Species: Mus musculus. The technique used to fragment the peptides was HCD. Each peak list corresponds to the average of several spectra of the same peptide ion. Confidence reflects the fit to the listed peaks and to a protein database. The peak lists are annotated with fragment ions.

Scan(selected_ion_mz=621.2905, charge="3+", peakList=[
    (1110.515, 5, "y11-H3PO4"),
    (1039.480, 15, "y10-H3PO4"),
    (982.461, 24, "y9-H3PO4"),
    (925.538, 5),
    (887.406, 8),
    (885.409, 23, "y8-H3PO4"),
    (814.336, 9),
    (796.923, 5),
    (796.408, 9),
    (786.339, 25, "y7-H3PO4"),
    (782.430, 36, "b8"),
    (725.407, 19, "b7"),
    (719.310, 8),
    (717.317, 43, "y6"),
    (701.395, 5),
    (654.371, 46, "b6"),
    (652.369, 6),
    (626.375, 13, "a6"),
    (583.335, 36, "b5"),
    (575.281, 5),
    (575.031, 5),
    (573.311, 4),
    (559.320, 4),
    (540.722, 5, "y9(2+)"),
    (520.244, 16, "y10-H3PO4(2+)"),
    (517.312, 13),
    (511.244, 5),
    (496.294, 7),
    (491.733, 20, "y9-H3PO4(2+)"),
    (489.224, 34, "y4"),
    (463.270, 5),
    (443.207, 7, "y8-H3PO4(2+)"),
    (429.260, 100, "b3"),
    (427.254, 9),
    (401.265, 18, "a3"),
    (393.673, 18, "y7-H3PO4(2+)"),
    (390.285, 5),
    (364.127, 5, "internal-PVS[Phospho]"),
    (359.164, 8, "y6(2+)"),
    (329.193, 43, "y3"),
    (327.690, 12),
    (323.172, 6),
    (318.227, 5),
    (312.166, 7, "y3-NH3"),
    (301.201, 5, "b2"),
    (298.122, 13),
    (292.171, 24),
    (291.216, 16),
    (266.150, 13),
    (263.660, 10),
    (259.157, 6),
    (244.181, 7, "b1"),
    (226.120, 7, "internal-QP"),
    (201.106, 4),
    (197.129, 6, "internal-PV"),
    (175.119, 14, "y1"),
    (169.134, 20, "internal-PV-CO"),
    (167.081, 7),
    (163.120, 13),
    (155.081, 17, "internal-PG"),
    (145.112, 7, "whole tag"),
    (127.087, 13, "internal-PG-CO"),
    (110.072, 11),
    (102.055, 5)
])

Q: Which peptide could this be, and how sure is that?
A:
* [iTRAQ4plex]-VGQPGAAGPVS[Phospho]PMC[Carbamidomethyl]PGR - 0.99

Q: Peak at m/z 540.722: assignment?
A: m/z 540.722 is identified as y9(2+), representing the last 9 residues (PVSPMCPGR), charge 2+.

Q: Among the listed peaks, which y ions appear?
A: y1, y3, y4, y6 and y9.